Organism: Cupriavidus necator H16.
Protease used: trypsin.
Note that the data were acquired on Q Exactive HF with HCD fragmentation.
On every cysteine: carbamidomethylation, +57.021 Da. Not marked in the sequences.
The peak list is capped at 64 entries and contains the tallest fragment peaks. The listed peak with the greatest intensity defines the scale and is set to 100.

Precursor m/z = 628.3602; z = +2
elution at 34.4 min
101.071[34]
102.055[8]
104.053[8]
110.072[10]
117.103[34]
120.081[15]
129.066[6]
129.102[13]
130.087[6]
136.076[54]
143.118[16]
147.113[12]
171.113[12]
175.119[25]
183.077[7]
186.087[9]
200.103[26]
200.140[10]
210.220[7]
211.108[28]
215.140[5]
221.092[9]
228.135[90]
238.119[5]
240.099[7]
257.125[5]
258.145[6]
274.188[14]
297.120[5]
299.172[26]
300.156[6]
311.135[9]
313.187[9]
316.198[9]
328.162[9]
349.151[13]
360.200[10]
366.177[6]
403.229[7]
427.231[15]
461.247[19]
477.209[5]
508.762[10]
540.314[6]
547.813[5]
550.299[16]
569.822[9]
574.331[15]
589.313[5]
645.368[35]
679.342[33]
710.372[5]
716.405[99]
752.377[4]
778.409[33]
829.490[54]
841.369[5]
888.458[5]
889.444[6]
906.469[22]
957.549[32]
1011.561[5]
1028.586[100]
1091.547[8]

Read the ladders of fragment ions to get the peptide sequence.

A neutral mass of 1254.706 Da follows from the precursor at m/z 628.3602 with charge 2+.

From a start of water plus a proton (19.018), the y ions read from the C-terminal end:
y1 175.119: +156.101 = R
y3 360.200: +185.081 = a gap that fits A + N, or G + Q (order open)
y4 461.247: +101.047 = T
y5 574.331: +113.084 = L/I
y6 645.368: +71.037 = A
y7 716.405: +71.037 = A
y8 829.490: +113.085 = L/I
y9 957.549: +128.059 = Q
y10 1028.586: +71.037 = A
Delta (MH+ - last y): 227.13 = a gap that fits A + R, or L/I + N, or Q + V (order open)

b ions in order from the N-terminus, measured from a proton (1.007):
b2 228.135: +227.128 = a gap that fits A + R, or L/I + N, or Q + V (order open)
b3 299.172: +71.037 = A
b4 427.231: +128.059 = Q
b5 540.314: +113.083 = L/I

From these steps alone: <gap 227.128>AQLAALT<gap 185.081>R. L is written for L/I.

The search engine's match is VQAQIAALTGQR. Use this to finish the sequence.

The gap of 227.128 is VQ, calculated 227.127.
The gap of 185.081 is GQ, calculated 185.080.
Whole peptide: calculated 1254.704 Da, measured 1254.706.

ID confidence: 0.99
Peak labels: y(1) (175.119), y(3) (360.200), y(4) (461.247), y(5) (574.331), y(6) (645.368), y(7) (716.405), y(8) (829.490), y(9) (957.549), y(10) (1028.586), b(2) (228.135), b(3) (299.172), b(4) (427.231), b(5) (540.314), y(10)-NH3 (1011.561), y(11)-H2O²⁺ (569.822), b(2)-NH3 (211.108), a(2) (200.140), int GQ (186.087), int QA (200.103), int LT (215.140), int AQI (313.187), int QAQ (328.162), immonium Q (101.071)